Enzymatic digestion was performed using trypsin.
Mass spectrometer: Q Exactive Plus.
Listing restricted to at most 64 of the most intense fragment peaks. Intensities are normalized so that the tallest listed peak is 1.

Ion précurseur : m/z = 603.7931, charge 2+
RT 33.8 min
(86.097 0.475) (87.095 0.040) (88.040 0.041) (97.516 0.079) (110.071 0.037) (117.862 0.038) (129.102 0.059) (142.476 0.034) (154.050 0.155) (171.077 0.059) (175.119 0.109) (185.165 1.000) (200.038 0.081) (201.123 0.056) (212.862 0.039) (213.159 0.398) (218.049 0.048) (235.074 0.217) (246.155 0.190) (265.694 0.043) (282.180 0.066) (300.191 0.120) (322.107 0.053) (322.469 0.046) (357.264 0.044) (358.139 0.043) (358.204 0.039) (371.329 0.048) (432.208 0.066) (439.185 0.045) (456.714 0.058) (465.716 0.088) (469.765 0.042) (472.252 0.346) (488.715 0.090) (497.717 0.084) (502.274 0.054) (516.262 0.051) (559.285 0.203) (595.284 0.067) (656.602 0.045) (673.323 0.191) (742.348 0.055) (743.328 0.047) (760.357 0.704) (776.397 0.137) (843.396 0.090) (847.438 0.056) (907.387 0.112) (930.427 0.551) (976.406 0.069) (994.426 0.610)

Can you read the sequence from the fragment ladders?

The 2+ precursor ion, m/z 603.7931, has neutral mass 1205.572 Da.

y-ion series, C-terminus onward, starting at 19.018 (water plus a proton):
y1 175.119: +156.101 = R
y2 246.155: +71.036 = A
y4 472.252: +226.097 = a mass that would fit E + P
y5 559.285: +87.033 = S
y6 673.323: +114.038 = N
y7 760.357: +87.034 = S
y8 907.387: +147.030 = M(+15.99)
y9 994.426: +87.039 = S
Subtracting the last y ion from MH+: 212.15 = a mass that would fit L/I + V

b ladder from the N-terminus, baseline proton = 1.007:
b2 213.159: +212.152 = a mass that would fit L/I + V
b3 300.191: +87.032 = S

Together the steps give [gap 212.152]SM[Oxidation]SNS[gap 226.097]AR, with each open stretch written as its mass.

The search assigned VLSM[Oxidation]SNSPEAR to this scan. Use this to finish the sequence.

Gap 212.152 -> VL (212.152)
Gap 226.097 -> PE (226.095)
Peptide mass: 1205.571 Da (calculated).

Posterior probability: 0.99
Marked peaks:
m/z 86.10: imm L/I
m/z 175.12: y1
m/z 185.17: a2
m/z 201.12: int(LS)
m/z 213.16: b2
m/z 235.07: int(SM[Oxidation])
m/z 246.16: y2
m/z 282.18: b3-H2O
m/z 300.19: b3
m/z 322.11: int(SM[Oxidation]S)
m/z 465.72: y9-CH4SO^2
m/z 472.25: y4
m/z 488.72: y9-H2O^2
m/z 497.72: y9^2
m/z 559.29: y5
m/z 595.28: precursor-NH3^2
m/z 673.32: y6
m/z 742.35: y7-H2O
m/z 743.33: y7-NH3
m/z 760.36: y7
m/z 843.40: y8-CH4SO
m/z 907.39: y8
m/z 930.43: y9-CH4SO
m/z 976.41: y9-H2O
m/z 994.43: y9